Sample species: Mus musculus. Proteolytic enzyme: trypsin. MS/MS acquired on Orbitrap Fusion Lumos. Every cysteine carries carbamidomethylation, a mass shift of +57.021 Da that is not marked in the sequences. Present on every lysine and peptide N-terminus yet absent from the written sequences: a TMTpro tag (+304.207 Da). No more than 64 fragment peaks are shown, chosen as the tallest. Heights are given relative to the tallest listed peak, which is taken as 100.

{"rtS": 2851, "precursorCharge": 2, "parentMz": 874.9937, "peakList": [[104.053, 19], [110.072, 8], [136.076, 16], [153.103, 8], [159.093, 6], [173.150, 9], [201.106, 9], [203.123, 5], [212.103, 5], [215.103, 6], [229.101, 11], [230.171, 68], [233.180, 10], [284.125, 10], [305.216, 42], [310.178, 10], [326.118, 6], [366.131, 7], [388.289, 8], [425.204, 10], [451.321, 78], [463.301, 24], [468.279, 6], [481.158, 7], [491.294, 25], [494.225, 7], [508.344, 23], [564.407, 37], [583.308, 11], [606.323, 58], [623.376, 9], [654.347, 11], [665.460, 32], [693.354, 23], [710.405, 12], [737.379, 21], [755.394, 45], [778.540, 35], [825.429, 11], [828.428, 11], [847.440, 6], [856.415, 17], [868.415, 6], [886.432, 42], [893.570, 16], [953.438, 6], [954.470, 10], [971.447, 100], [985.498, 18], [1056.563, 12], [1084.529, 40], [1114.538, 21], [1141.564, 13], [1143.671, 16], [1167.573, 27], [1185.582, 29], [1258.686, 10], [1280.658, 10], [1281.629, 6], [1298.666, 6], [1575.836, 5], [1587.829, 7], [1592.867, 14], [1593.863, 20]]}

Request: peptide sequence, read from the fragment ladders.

At charge 2+, a precursor m/z of 874.9937 gives a neutral mass of 1747.973 Da.

y fragments, read from the C-terminus, starting with one water and one proton (19.018):
y1 451.321: +432.303 = K(+304.21)
y2 564.407: +113.086 = L/I
y3 665.460: +101.053 = T
y4 778.540: +113.080 = L/I
y5 893.570: +115.030 = D
y7 1143.671: +250.101 = perhaps S + Y (order unknown)
y8 1258.686: +115.015 = D
Gap from the last y ion to MH+: 490.29 = W with the terminal +304.21

Take a proton (1.007) as the start and read the b series from the N-terminus:
b1 491.294: +490.287 = W with the terminal +304.21
b2 606.323: +115.029 = D
b3 693.354: +87.031 = S
b4 856.415: +163.061 = Y
b5 971.447: +115.032 = D
b6 1084.529: +113.082 = L/I
b7 1185.582: +101.053 = T
b8 1298.666: +113.084 = L/I
From: last b ion; to: whole peptide (MH+ - H2O); difference: 432.30 = K(+304.21)

The matched sequence, WDSYDLTIK, has a theoretical mass of 1747.964 Da. The ladders do not distinguish L from I.

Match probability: 99%
Labelled peaks:
136.08: imm. Y
159.09: imm. W
305.22: tag ion
366.13: int(DSY)
451.32: y1
463.30: a1
481.16: int(DSYD)
491.29: b1
564.41: y2
606.32: b2
665.46: y3
693.35: b3
778.54: y4
828.43: a4
856.42: b4
893.57: y5
953.44: b5-H2O
971.45: b5
1084.53: b6
1143.67: y7
1167.57: b7-H2O
1185.58: b7
1258.69: y8
1280.66: b8-H2O
1298.67: b8
Another precursor seems to contribute: YDATMVEINPMVEDSDGK, 3+, precursor 874.77. Ions: y2 508.34, b2 583.31, y3 623.38, b3 654.35, y4 710.41, b4 755.39, y5 825.43, b5 886.43, y6 954.47, b6 985.50, y9 1281.63